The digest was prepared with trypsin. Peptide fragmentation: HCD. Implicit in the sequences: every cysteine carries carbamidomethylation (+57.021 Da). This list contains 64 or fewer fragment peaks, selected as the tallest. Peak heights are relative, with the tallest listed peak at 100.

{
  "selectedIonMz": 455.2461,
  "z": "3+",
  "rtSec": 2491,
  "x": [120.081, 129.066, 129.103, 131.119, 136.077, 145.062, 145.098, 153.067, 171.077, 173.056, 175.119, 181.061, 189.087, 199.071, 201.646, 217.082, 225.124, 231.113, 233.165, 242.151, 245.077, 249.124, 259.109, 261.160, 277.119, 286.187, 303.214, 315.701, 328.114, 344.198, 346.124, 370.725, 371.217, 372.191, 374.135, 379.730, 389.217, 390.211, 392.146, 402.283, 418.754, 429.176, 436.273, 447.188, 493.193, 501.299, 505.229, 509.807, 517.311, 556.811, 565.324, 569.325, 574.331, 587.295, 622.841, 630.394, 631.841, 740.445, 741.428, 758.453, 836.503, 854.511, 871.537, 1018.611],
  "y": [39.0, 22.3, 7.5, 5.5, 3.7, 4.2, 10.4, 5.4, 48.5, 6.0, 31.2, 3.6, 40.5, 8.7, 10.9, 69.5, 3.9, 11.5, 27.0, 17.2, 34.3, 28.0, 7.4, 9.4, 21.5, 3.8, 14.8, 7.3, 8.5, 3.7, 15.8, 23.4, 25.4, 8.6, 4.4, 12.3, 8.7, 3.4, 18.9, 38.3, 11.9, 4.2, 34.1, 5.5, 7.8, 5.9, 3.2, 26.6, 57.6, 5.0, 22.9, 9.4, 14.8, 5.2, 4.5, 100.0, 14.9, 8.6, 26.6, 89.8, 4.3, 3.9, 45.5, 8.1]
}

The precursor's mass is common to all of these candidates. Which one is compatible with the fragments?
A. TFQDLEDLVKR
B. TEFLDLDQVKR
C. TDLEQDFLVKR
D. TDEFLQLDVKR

D, TDEFLQLDVKR.

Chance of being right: 99%
Peaks accounted for:
  120.081 immonium F
  175.119 y_1
  189.087 a_2
  199.071 b_2-18
  201.646 y_3^2
  217.082 b_2
  233.165 internal FL-28
  242.151 internal LQ
  245.077 internal DE
  249.124 internal EF-28
  259.109 internal EF-18
  261.160 internal FL
  277.119 internal EF
  286.187 y_2-17
  303.214 y_2
  315.701 y_5^2
  328.114 b_3-18
  346.124 b_3
  370.725 y_6-18^2
  371.217 y_6-17^2
  374.135 internal DEF-18
  379.730 y_6^2
  389.217 internal FLQ
  392.146 internal DEF
  402.283 y_3
  436.273 y_7^2
  493.193 b_4
  501.299 y_8-17^2
  505.229 internal DEFL
  509.807 y_8^2
  517.311 y_4
  565.324 y_9-18^2
  574.331 y_9^2
  622.841 y_10-18^2
  630.394 y_5
  631.841 y_10^2
  740.445 y_6-18
  741.428 y_6-17
  758.453 y_6
  854.511 y_7-17
  871.537 y_7
  1018.611 y_8